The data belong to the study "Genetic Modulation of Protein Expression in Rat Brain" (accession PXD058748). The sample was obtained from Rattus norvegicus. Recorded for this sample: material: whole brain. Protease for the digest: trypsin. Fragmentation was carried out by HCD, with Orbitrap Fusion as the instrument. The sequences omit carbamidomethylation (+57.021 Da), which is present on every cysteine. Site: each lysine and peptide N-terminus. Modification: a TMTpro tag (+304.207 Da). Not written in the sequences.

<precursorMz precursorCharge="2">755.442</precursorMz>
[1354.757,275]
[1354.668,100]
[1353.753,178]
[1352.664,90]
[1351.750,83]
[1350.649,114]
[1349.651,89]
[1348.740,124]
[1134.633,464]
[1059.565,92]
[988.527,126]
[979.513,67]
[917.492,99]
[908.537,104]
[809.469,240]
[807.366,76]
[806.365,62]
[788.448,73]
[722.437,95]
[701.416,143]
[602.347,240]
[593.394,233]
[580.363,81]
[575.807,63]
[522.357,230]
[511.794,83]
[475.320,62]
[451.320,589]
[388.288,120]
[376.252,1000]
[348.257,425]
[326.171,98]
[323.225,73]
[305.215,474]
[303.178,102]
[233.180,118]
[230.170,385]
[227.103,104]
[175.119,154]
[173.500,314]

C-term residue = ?
Lysine, i.e. K.

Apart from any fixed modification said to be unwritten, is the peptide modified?
No modification to report.

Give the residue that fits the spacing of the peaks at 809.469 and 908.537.
That is a gap of 99.068, so it matches valine (V) (residue mass 99.068).

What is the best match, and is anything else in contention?
APEVSEAAK (secure)

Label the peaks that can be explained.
{"376.252": "b1", "451.320": "y1", "305.215": "cleaved tag", "1134.633": "y8", "348.257": "a1", "809.469": "y5", "602.347": "b3", "593.394": "y3", "522.357": "y2", "701.416": "b4", "988.527": "b7", "227.103": "PE internal", "908.537": "y6", "917.492": "b6", "326.171": "PEV internal", "722.437": "y4", "1059.565": "b8", "788.448": "b5"}

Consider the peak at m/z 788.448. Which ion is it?
m/z 788.448 is identified as b5, representing the first 5 residues (APEVS), charge 1+.

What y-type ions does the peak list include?
y1, y2, y3, y4, y5, y6 and y8.

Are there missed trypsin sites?
None.